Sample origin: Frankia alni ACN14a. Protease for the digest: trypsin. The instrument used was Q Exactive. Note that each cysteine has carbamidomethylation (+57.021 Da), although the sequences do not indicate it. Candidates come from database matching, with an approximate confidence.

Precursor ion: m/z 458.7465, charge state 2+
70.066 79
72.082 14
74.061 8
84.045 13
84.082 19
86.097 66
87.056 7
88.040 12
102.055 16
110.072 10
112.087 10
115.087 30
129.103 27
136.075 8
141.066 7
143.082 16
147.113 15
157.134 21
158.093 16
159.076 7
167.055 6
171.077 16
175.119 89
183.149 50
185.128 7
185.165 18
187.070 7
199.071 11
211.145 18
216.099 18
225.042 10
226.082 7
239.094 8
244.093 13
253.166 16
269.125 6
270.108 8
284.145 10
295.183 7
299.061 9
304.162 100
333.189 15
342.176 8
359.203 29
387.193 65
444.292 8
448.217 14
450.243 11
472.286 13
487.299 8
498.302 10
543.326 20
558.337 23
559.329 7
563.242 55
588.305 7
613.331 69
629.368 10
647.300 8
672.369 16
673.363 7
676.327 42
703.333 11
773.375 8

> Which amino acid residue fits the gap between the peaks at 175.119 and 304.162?
Observed 129.043, residue mass 129.043, matched to glutamate (E).

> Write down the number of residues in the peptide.
Number of residues: 7.

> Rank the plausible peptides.
LRLDDER [0.90]

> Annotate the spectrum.
imm E-H2O 84.045
imm L/I 86.097
imm D 88.040
imm E 102.055
imm R-NH3 112.087
y1-NH3 158.093
y1 175.119
b2-NH3 253.166
y2 304.162
b4 498.302
b5 613.331
y5 647.300
Probably mixed in: AAPLDDASR/2 at m/z 458.23, with b2 143.082, y3 333.189, y4 448.217, y5 563.242, y6 676.327, y7 773.375